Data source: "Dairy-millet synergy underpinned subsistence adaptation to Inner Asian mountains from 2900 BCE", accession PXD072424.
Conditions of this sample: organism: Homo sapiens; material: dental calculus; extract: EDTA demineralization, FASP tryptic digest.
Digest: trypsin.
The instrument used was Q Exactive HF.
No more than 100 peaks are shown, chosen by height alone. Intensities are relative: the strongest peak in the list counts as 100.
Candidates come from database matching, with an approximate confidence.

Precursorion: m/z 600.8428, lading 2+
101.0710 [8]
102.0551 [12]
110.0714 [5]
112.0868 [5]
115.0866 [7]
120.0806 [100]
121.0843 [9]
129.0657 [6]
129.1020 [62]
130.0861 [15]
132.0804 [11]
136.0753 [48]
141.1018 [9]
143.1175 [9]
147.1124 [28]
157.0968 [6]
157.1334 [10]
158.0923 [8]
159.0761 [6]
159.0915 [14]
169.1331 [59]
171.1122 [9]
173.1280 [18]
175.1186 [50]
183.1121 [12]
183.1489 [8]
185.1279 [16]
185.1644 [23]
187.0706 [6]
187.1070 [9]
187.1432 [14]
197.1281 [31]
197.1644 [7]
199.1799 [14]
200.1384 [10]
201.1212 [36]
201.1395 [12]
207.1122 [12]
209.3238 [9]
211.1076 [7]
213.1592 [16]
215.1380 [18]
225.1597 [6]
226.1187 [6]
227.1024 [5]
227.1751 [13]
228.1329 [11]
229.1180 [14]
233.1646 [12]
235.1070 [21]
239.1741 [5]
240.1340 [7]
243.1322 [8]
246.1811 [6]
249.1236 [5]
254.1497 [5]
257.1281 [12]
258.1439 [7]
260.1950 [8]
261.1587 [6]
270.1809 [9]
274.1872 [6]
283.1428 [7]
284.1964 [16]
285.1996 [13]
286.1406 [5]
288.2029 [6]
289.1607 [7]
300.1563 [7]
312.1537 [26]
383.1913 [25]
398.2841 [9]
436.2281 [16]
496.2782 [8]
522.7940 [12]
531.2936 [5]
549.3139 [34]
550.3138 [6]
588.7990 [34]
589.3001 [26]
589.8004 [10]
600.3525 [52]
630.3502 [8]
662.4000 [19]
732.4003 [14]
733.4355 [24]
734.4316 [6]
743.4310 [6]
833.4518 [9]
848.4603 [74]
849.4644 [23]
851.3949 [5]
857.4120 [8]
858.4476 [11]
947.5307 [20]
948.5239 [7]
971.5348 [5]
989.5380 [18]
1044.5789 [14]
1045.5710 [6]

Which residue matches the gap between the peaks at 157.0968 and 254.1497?
The step is 97.0529; proline (P) has residue mass 97.0528 and matches it.

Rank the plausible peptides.
1. GVPVDAIIFGGR [very high]

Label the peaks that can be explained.
112.0868 -> immonium R-NH3; 120.0806 -> immonium F; 121.0843 -> immonium F iso1; 129.1020 -> a2; 157.0968 -> b2; 158.0923 -> y1-NH3; 175.1186 -> y1; 254.1497 -> b3; 286.1406 -> VDA internal; 289.1607 -> y3; 300.1563 -> DAI internal; 312.1537 -> PVD internal; 383.1913 -> PVDA internal; 436.2281 -> y4; 496.2782 -> PVDAI internal; 522.7940 -> y10²⁺; 549.3139 -> y5; 550.3138 -> y5 iso1; 662.4000 -> y6; 733.4355 -> y7; 848.4603 -> y8; 849.4644 -> y8 iso1; 947.5307 -> y9; 1044.5789 -> y10